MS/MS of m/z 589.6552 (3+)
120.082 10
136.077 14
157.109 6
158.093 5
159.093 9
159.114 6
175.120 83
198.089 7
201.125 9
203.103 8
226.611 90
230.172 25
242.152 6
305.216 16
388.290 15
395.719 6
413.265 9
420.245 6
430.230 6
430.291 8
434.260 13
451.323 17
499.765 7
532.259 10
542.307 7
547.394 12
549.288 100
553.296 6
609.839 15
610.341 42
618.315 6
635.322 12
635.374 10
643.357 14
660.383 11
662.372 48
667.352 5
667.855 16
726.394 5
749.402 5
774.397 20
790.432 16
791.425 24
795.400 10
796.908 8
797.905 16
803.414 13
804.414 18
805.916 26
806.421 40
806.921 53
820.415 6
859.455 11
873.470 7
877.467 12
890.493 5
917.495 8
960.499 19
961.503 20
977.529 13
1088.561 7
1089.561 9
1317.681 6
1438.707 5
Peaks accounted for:
m/z 175.12: y1
m/z 430.29: y3
m/z 660.38: y5
m/z 791.43: y6
m/z 890.49: y7
m/z 977.53: y8
m/z 553.30: y9++
m/z 609.84: y10++
m/z 667.35: y11++
m/z 434.26: b1
m/z 549.29: b2
m/z 662.37: b3
m/z 790.43: b4
m/z 877.47: b5
m/z 157.11: y1-H2O
m/z 158.09: y1-NH3
m/z 413.27: y3-NH3
m/z 542.31: y4-NH3
m/z 643.36: y5-NH3
m/z 774.40: y6-NH3
m/z 873.47: y7-NH3
m/z 960.50: y8-NH3
m/z 1088.56: y9-NH3
m/z 859.46: b5-H2O
m/z 1089.56: b7-H2O
m/z 242.15: int IQ
m/z 305.22: intact tag
m/z 961.50: y8-NH3 M+1
Matches:
1) [+304.2071]-EDIQSVMTEVRR	confident, 99%
PTMs: a TMTpro tag on the N-terminus | Error: +6.8 ppm | Bonds covered: 9 of 11 | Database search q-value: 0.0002 | From protein: Coatomer subunit beta (Copb1, Q9JIF7) | Observed mass: 1765.944 Da

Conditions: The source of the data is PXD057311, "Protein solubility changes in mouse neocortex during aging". The sample under study is from Mus musculus. Conditions of this sample: run type: fraction series; material: neocortex; fraction: basic pH fraction 54. The digestion used trypsin. The instrument was Orbitrap Exploris 480, and the fragmentation method was HCD.